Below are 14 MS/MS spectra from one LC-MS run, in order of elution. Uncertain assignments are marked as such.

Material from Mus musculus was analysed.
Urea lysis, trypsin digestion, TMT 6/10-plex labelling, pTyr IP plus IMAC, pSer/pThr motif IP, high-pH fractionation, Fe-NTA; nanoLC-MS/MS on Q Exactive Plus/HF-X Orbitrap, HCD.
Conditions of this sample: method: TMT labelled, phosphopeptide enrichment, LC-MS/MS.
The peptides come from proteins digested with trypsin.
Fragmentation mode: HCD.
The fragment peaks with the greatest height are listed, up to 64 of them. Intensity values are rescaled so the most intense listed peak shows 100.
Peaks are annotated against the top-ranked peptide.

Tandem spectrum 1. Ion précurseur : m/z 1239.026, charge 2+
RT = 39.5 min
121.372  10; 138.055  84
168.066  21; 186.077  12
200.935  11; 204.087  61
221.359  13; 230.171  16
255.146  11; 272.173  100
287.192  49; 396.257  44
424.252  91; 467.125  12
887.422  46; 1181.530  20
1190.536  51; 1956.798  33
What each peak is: whole tag (230.171), y2-NH3 (255.146), y2 (272.173), b1 (287.192), a2 (396.257), b2 (424.252), y9 (887.422)
Proposed sequence: [+229.1629]-GHPSAGAEEEGGS[+79.9663]DGSAAEAEPR (0.35); [+229.1629]-GHPS[+79.9663]AGAEEEGGSDGSAAEAEPR (0.25)
Same sequence; the site is what is uncertain.

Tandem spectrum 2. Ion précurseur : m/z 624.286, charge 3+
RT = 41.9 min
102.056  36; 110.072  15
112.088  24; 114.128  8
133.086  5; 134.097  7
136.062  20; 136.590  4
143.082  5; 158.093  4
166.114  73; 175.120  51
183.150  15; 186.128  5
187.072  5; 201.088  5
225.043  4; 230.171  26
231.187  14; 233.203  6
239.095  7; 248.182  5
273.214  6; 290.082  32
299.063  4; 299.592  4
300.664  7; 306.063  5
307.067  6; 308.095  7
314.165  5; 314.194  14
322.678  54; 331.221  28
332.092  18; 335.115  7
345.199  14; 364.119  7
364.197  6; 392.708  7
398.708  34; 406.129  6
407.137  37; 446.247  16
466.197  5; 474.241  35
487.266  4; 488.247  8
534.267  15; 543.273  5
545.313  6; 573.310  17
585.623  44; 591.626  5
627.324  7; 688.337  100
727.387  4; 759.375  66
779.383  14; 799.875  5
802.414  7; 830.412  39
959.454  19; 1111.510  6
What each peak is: immonium E (102.056), immonium R-NH3 (112.088), AA internal (143.082), y1-NH3 (158.093), y2^2+ (166.114), y1 (175.120), DA internal (187.072), AE internal (201.088), whole tag (230.171), y5-NH3^2+ (314.165), y2-NH3 (314.194), y5^2+ (322.678), y2 (331.221), b1 (345.199), y6-H3PO4^2+ (364.197), y3 (446.247), b2 (474.241), y10-H3PO4^2+ (543.273), a3 (545.313), b3 (573.310), precursor-H3PO4^3+ (591.626), y5-NH3 (627.324), b4 (688.337), y6-H3PO4 (727.387), b5 (759.375), b13-H3PO4^2+ (799.875), a6 (802.414), b6 (830.412), b7 (959.454)
Proposed sequence: [+229.1629]-DEVDAAEST[+79.9663]PTDRR (0.98)
Monoisotopic mass: 1869.8309 Da

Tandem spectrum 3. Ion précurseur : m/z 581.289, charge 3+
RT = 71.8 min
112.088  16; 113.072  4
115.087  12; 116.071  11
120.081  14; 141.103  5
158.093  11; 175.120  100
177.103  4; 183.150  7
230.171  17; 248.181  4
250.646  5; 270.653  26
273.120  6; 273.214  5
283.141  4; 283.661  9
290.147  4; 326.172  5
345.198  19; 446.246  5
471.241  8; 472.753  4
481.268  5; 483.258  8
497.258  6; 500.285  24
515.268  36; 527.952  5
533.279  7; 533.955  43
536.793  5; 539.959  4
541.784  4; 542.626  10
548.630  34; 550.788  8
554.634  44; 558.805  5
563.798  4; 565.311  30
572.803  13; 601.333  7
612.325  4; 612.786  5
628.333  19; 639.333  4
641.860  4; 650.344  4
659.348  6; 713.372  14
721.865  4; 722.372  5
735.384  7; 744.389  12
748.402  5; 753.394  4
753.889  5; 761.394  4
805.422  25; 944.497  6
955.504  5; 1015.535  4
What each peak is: immonium R-NH3 (112.088), immonium F (120.081), y1-NH3 (158.093), y1 (175.120), whole tag (230.171), y4^2+ (250.646), y2-NH3 (273.120), y2 (290.147), PLD internal (326.172), b1 (345.198), b2 (446.246), y8-NH3^2+ (472.753), y8^2+ (481.268), y4-NH3 (483.258), y4 (500.285), b3-H3PO4 (515.268), precursor-H3PO4^3+ (548.630), y10^2+ (565.311), b9-H3PO4^2+ (572.803), y5 (601.333), b4-H3PO4 (612.325), b9-H2O^2+ (612.786), y12-H3PO4^2+ (650.344), b12-H3PO4^2+ (735.384), y6 (748.402), y7 (805.422), y8-NH3 (944.497), y9-NH3 (1015.535)
Proposed sequence: [+229.1629]-DTS[+79.9663]PARGFTPLDR (0.99)
Monoisotopic mass: 1740.8399 Da

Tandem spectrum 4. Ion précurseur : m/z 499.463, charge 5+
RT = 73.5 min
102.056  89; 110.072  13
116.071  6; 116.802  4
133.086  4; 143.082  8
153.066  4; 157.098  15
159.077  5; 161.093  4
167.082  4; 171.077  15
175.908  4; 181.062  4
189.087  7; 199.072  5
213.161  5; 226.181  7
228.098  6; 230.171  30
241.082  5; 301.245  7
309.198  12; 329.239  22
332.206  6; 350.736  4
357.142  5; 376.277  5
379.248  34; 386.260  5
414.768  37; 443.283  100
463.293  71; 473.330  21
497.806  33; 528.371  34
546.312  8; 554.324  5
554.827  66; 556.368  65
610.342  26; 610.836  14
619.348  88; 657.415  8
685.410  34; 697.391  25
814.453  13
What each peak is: immonium E (102.056), GV internal (157.098), TG internal (159.077), ST-CO internal (161.093), ST-H2O internal (171.077), ST internal (189.087), whole tag (230.171), a1 (301.245), y7^3+ (309.198), b1 (329.239), y4^2+ (350.736), y1 (376.277), y5^2+ (379.248), y6^2+ (414.768), b2 (443.283), y7^2+ (463.293), y2 (473.330), y8-H3PO4^2+ (497.806), a3 (528.371), y9-H3PO4^2+ (554.827), b3 (556.368), y10-H3PO4^2+ (619.348), a4 (657.415), b4 (685.410), y12-H3PO4^2+ (697.391), b5 (814.453)
Proposed sequence: [+229.1629]-VNLEESTGVENS[+79.9663]PAGARPK[+229.1629] (0.99)
Monoisotopic mass: 2492.2678 Da

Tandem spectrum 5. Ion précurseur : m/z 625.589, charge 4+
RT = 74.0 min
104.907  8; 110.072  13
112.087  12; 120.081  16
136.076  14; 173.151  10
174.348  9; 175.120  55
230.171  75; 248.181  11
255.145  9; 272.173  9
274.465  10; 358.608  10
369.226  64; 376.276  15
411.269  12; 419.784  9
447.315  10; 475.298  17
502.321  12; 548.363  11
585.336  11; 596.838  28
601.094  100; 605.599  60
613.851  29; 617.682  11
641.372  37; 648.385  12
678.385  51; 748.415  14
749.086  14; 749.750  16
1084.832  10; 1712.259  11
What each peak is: immonium R-NH3 (112.087), immonium Y (136.076), y1 (175.120), whole tag (230.171), y2-NH3 (255.145), y2 (272.173), y3 (369.226), b3^2+ (411.269), b4^2+ (475.298), b6^2+ (585.336), precursor-H3PO4^4+ (601.094), b7^2+ (613.851), b13^3+ (617.682), y6-H3PO4 (648.385)
Proposed sequence: [+229.1629]-AK[+229.1629]YQYGGLNSGRPVT[+79.9663]PPR (0.95)
Monoisotopic mass: 2498.3201 Da

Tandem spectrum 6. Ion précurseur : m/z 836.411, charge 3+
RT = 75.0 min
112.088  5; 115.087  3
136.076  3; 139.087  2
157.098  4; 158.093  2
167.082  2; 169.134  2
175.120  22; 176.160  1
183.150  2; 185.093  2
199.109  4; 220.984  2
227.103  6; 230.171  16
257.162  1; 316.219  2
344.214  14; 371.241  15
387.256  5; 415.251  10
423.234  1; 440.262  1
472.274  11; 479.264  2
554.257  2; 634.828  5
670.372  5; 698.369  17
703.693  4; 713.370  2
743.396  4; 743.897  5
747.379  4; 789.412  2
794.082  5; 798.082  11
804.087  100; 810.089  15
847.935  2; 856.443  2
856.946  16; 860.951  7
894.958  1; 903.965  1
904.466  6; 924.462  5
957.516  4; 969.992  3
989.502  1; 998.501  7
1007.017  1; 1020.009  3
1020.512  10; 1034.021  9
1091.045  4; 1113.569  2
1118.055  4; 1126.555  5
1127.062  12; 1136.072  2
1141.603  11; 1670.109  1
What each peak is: immonium R-NH3 (112.088), immonium Y (136.076), y1-NH3 (158.093), y1 (175.120), whole tag (230.171), y2-NH3 (257.162), a1 (316.219), b1 (344.214), y3 (371.241), a2 (387.256), b2 (415.251), y4-H3PO4 (440.262), b3 (472.274), y9-H3PO4^2+ (479.264), b10^2+ (634.828), a5 (670.372), b5 (698.369), y14-H3PO4^2+ (743.396), y14-H3PO4^2+ isotope (743.897), y7-H3PO4 (747.379), y16-H3PO4^2+ (856.443), b16-H2O^2+ (894.958), b16^2+ (903.965), b7 (924.462), y9-H3PO4 (957.516), b18-H3PO4^2+ (1020.009), y11-H3PO4 (1141.603)
Proposed sequence: [+229.1629]-NAGPEPETSRPSPLGSYS[+79.9663]PVR (0.95)
Monoisotopic mass: 2506.2056 Da

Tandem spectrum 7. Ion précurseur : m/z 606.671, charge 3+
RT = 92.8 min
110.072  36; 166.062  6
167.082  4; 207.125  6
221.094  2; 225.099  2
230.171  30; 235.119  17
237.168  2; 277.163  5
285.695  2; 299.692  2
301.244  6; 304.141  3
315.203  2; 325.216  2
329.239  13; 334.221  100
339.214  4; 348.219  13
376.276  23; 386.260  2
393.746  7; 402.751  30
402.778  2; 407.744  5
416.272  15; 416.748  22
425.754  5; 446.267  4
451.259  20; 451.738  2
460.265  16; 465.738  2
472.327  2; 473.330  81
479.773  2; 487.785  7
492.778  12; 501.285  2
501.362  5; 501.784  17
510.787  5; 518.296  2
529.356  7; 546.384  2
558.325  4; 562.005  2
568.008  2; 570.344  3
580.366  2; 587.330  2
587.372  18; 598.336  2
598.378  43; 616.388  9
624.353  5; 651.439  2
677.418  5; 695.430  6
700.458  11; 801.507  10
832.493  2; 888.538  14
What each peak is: immonium H (110.072), PH-CO internal (207.125), HS internal (225.099), whole tag (230.171), PH internal (235.119), y2^2+ (237.168), a1 (301.244), b1 (329.239), y1 (376.276), b2 (416.272), b6-H3PO4^2+ (416.748), b7-H3PO4^2+ (460.265), b6^2+ (465.738), y2 (473.330), a3 (501.362), b8-H3PO4^2+ (510.787), b3 (529.356), y3-NH3 (570.344), y3 (587.372), b4-H3PO4 (598.378), b10-H3PO4^2+ (624.353), b5-H3PO4 (695.430), y4 (700.458), y5 (801.507), b6-H3PO4 (832.493), y6 (888.538)
Proposed sequence: [+229.1629]-VSLS[+79.9663]PHSTLNPK[+229.1629] (0.99)
Monoisotopic mass: 1816.9854 Da

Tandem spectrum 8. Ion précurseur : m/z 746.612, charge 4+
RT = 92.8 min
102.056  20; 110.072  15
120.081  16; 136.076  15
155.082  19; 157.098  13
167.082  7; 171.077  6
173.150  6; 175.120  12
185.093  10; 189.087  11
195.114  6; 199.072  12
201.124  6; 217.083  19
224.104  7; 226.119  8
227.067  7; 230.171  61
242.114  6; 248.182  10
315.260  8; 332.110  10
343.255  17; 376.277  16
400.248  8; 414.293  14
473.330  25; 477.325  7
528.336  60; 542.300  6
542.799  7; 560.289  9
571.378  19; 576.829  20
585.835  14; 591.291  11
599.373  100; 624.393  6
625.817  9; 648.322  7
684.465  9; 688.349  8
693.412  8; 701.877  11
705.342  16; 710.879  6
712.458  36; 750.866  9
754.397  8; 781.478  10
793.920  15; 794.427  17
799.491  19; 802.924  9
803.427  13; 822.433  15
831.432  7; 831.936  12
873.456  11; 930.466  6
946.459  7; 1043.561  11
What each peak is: immonium E (102.056), immonium H (110.072), immonium F (120.081), immonium Y (136.076), GP internal (155.082), PS-CO internal (157.098), PS-H2O internal (167.082), PS internal (185.093), SE-CO internal (189.087), SE-H2O internal (199.072), LS internal (201.124), SE internal (217.083), GPS-H2O internal (224.104), whole tag (230.171), GPS internal (242.114), a1 (315.260), SED internal (332.110), b1 (343.255), y1 (376.277), b2 (414.293), y2 (477.325), b3 (528.336), a4 (571.378), y8-H3PO4^2+ (585.835), b4 (599.373), y3 (624.393), y8-H2O^2+ (625.817), a5 (684.465), y4-H3PO4 (693.412), y10-H3PO4^2+ (710.879), b5 (712.458), y10-H2O^2+ (750.866), y11-H3PO4^2+ (754.397), b6-H2O (781.478), b6 (799.491), y12-H3PO4^2+ (802.924), y12-H3PO4^2+ isotope (803.427), y13-H3PO4^2+ (831.432), y13-H3PO4^2+ isotope (831.936), y5-NH3 (930.466), b8 (1043.561)
Proposed sequence: [+229.1629]-LANALSEDT[+79.9663]GPSSYPSHRS[+79.9663]FTK[+229.1629] (0.85); [+229.1629]-LANALSEDT[+79.9663]GPSSYPS[+79.9663]HRSFTK[+229.1629] (0.10)
Same sequence; the site is what is uncertain.
Monoisotopic mass: 2982.3931 Da

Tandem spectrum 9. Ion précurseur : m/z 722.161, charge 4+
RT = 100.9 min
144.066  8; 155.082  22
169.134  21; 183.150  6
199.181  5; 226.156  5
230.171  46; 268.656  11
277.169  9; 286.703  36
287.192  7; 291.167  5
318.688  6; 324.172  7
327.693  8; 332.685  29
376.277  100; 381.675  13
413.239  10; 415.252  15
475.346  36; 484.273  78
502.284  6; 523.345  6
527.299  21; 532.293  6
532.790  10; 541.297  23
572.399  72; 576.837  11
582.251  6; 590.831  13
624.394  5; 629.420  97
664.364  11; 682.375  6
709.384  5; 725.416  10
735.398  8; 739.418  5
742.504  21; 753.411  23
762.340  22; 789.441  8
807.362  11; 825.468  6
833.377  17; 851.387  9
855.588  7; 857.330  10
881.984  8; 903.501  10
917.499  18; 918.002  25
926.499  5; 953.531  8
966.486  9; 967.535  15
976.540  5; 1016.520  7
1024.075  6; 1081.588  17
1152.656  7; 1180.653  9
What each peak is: PG internal (155.082), whole tag (230.171), y3^2+ (286.703), b1 (287.192), y1 (376.277), b2 (415.252), y2 (475.346), b3-H3PO4 (484.273), y3 (572.399), b3 (582.251), y4 (629.420), b5-H3PO4 (682.375), y5 (742.504), b6-H3PO4 (753.411), b5-H2O (762.340), b12-H3PO4^2+ (789.441), PGPTK[+229.1629]D internal (825.468), b6-H2O (833.377), b6 (851.387), y6 (855.588), b14-H3PO4^2+ (881.984), b15-H3PO4^2+ (917.499), b15-H3PO4^2+ isotope (918.002), b15^2+ (966.486)
Proposed sequence: [+229.1629]-GQS[+79.9663]PTAPGPTK[+229.1629]DQGAVLLGPVK[+229.1629] (0.99)
Monoisotopic mass: 2884.6032 Da

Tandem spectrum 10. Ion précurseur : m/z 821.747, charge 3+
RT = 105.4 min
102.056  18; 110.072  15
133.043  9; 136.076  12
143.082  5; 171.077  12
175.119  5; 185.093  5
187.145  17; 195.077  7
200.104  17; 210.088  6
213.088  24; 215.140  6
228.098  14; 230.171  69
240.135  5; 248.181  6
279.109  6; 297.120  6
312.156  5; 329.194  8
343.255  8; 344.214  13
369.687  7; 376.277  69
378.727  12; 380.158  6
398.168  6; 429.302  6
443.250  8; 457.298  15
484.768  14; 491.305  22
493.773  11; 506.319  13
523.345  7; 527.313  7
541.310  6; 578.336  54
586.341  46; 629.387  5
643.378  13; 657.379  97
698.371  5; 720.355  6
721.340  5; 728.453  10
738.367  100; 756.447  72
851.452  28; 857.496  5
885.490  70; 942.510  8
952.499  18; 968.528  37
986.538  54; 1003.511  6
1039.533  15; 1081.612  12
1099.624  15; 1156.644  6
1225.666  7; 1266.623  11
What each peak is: immonium E (102.056), immonium C(cam) (133.043), TL-CO internal (187.145), TL internal (215.140), whole tag (230.171), b1 (344.214), y4^2+ (369.687), y1 (376.277), a2 (429.302), VETL internal (443.250), b2 (457.298), y2 (491.305), y3 (578.336), b3 (586.341), a4 (629.387), b4 (657.379), y4-H2O (720.355), y4-NH3 (721.340), a5 (728.453), y4 (738.367), b5 (756.447), y5 (851.452), a6 (857.496), b6 (885.490), y6 (952.499), b7-H2O (968.528), b7 (986.538), y7 (1039.533), b8-H2O (1081.612), b8 (1099.624), b9 (1156.644), b10-H3PO4 (1225.666), y10-H3PO4 (1266.623)
Proposed sequence: [+229.1629]-NLEAVETLGS[+79.9663]TSTIC[+57.0215]SDK[+229.1629] (0.70); [+229.1629]-NLEAVETLGST[+79.9663]STIC[+57.0215]SDK[+229.1629] (0.25)
Same sequence; the site is what is uncertain.

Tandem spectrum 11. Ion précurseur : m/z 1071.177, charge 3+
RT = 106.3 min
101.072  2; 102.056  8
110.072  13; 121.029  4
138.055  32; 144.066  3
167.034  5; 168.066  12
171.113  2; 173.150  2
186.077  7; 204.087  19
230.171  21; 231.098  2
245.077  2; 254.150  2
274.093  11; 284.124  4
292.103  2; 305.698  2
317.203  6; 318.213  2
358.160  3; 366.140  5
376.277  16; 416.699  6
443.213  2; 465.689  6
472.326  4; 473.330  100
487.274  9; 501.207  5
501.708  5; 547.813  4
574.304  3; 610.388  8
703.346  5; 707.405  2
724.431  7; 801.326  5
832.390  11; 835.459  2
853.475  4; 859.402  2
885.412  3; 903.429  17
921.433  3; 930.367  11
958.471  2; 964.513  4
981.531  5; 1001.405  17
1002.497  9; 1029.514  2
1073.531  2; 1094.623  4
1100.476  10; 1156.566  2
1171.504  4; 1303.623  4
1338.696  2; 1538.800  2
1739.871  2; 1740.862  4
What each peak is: immonium Q (101.072), immonium E (102.056), immonium H (110.072), AV internal (171.113), whole tag (230.171), TE internal (231.098), DE internal (245.077), y3^2+ (305.698), b1 (317.203), LDE internal (358.160), y1 (376.277), y2 (473.330), b3-H3PO4 (487.274), y7^2+ (547.813), b4-H3PO4 (574.304), y3 (610.388), b5-H3PO4 (703.346), y4-NH3 (707.405), y4 (724.431), b5 (801.326), b6-H3PO4 (832.390), y5-H2O (835.459), y5 (853.475), b7-H3PO4 (903.429), b6 (930.367), y6-NH3 (964.513), y6 (981.531), b7 (1001.405), b8-H3PO4 (1002.497), b9-H3PO4 (1073.531), y7 (1094.623), b8 (1100.476), b9 (1171.504), b11-H3PO4 (1303.623), y9 (1338.696), y11 (1538.800), y14 (1739.871)
Proposed sequence: [+229.1629]-STS[+79.9663]SEEAVATEAGGSSLDELQENHPK[+229.1629] (0.55); [+229.1629]-ST[+79.9663]SSEEAVATEAGGSSLDELQENHPK[+229.1629] (0.25); [+229.1629]-STSS[+79.9663]EEAVATEAGGSSLDELQENHPK[+229.1629] (0.15)
Same sequence; the site is what is uncertain.

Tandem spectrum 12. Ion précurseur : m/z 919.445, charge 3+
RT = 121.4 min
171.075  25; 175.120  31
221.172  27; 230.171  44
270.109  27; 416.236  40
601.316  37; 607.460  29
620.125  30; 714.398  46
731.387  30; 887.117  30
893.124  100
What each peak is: y1 (175.120), whole tag (230.171), b2 (416.236), b4 (601.316), b5 (714.398), y6 (731.387)
Proposed sequence: [+229.1629]-ADANLLTDTGTESSPRS[+79.9663]PVC[+57.0215]SLR (0.20); [+229.1629]-ADANLLTDTGTESS[+79.9663]PRSPVC[+57.0215]SLR (0.15); [+229.1629]-ADANLLT[+79.9663]DTGTESSPRSPVC[+57.0215]SLR (0.10)
Same sequence; the site is what is uncertain.

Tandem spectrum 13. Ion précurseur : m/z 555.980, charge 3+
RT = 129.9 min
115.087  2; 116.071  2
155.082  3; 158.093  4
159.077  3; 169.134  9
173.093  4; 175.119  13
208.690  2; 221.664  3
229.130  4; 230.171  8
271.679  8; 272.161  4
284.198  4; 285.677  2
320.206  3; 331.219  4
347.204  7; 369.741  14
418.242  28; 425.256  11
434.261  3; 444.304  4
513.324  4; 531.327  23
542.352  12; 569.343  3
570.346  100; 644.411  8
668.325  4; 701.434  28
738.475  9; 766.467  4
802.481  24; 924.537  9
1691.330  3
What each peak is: GP internal (155.082), y1-NH3 (158.093), TG internal (159.077), AT internal (173.093), y1 (175.119), y2-NH3 (229.130), whole tag (230.171), TGL internal (272.161), GLL internal (284.198), b1 (331.219), y3 (347.204), y4 (418.242), b2 (444.304), b3-H3PO4 (513.324), y5 (531.327), b4-H3PO4 (570.346), y6 (644.411), b4 (668.325), y7 (701.434), b6-H3PO4 (766.467), y8 (802.481), b8-H3PO4 (924.537)
Proposed sequence: [+229.1629]-TLS[+79.9663]GPVTGLLATAR (0.99)
Monoisotopic mass: 1664.9065 Da

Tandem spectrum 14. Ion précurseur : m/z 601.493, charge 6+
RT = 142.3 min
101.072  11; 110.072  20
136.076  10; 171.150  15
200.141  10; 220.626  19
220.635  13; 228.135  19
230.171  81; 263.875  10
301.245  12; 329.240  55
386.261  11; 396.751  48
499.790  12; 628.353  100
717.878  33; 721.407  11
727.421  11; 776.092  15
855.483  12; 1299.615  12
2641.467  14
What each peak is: immonium Q (101.072), immonium H (110.072), immonium Y (136.076), VQ-CO internal (200.141), VQ internal (228.135), whole tag (230.171), a1 (301.245), b1 (329.240), y4^2+ (396.751), y6-H3PO4^2+ (499.790), b4 (628.353), y10-H3PO4^2+ (717.878), b5 (727.421), b6 (855.483)
Proposed sequence: [+229.1629]-VPSDVQVVQYQELK[+229.1629]PDHSHS[+79.9663]PYK[+229.1629]R (0.85)
Monoisotopic mass: 3602.8855 Da